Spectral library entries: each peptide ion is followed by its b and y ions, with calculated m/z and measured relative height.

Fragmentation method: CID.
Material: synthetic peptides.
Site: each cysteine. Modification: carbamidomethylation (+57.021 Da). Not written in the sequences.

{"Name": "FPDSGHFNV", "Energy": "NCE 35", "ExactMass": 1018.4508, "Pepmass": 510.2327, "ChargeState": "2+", "peaks": {"232.13": [9, "y2"],"245.13": [13, "b2"],"287.14": [1, "y5++"],"321.14": [1, "b6++"],"360.16": [11, "b3"],"379.20": [15, "y3"],"388.17": [3, "y7++"],"394.67": [8, "b7++"],"436.70": [100, "y8++"],"447.19": [3, "b4"],"451.69": [97, "b8++"],"504.21": [1, "b5"],"516.26": [1, "y4"],"573.28": [4, "y5"],"641.27": [26, "b6"],"660.31": [15, "y6"],"775.34": [47, "y7"],"788.34": [25, "b7"],"872.39": [17, "y8"],"902.38": [4, "b8"]}}

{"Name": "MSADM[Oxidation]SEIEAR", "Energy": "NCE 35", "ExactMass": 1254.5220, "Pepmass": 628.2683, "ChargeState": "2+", "peaks": {"175.12": [1, "y1"],"219.08": [14, "b2"],"246.16": [48, "y2"],"290.12": [9, "b3"],"309.17": [1, "y5++"],"375.20": [89, "y3"],"405.14": [29, "b4"],"426.20": [11, "y7++"],"483.71": [17, "y8++"],"488.28": [79, "y4"],"519.23": [86, "y9++"],"552.18": [21, "b5"],"562.75": [66, "y10++"],"617.33": [30, "y5"],"639.21": [4, "b6"],"704.36": [100, "y6"],"768.25": [17, "b7"],"851.39": [74, "y7"],"881.34": [29, "b8"],"966.42": [76, "y8"],"1010.38": [25, "b9"],"1037.46": [71, "y9"],"1081.42": [13, "b10"],"1124.49": [34, "y10"]}}

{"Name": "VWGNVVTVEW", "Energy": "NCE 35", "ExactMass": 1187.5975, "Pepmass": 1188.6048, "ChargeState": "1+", "peaks": {"343.18": [3, "b3"],"433.21": [1, "y3"],"457.22": [18, "b4"],"556.29": [32, "b5"],"633.32": [9, "y5"],"655.36": [52, "b6"],"756.40": [26, "b7"],"846.44": [2, "y7"],"855.47": [100, "b8"],"903.46": [4, "y8"],"984.51": [82, "b9"],"1089.54": [1, "y9"]}}

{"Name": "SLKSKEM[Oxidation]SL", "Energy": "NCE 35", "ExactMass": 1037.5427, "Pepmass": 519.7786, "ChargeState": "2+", "peaks": {"201.12": [11, "b2"],"219.13": [5, "y2"],"272.68": [1, "b5++"],"329.22": [4, "b3"],"337.20": [1, "b6++"],"366.17": [5, "y3"],"410.72": [25, "b7++"],"416.25": [6, "b4"],"419.72": [100, "y7++"],"454.23": [11, "b8++"],"476.26": [5, "y8++"],"495.21": [2, "y4"],"544.35": [5, "b5"],"623.31": [8, "y5"],"673.39": [5, "b6"],"710.34": [66, "y6"],"820.42": [12, "b7"],"838.43": [36, "y7"],"907.46": [1, "b8"],"951.52": [1, "y8"]}}

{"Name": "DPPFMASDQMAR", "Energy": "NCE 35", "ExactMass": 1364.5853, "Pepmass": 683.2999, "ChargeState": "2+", "peaks": {"213.09": [4, "b2"],"246.16": [6, "y2"],"310.14": [7, "b3"],"354.16": [1, "y6++"],"377.20": [6, "y3"],"455.20": [1, "y8++"],"457.21": [20, "b4"],"505.26": [16, "y4"],"528.73": [2, "y9++"],"577.26": [100, "y10++"],"588.25": [40, "b5"],"620.28": [18, "y5"],"625.79": [90, "y11++"],"659.29": [44, "b6"],"707.31": [56, "y6"],"746.32": [10, "b7"],"778.35": [69, "y7"],"861.34": [8, "b8"],"909.39": [50, "y8"],"989.40": [16, "b9"],"1056.46": [17, "y9"],"1120.44": [7, "b10"],"1153.51": [67, "y10"],"1191.48": [9, "b11"],"1250.57": [1, "y11"]}}

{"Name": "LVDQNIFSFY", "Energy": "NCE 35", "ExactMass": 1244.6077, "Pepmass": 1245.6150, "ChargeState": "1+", "peaks": {"416.18": [1, "y3"],"456.25": [2, "b4"],"563.25": [6, "y4"],"570.29": [4, "b5"],"676.33": [1, "y5"],"683.37": [30, "b6"],"790.38": [3, "y6"],"830.44": [17, "b7"],"917.47": [23, "b8"],"918.44": [11, "y7"],"1033.46": [22, "y8"],"1064.54": [100, "b9"],"1132.53": [2, "y9"]}}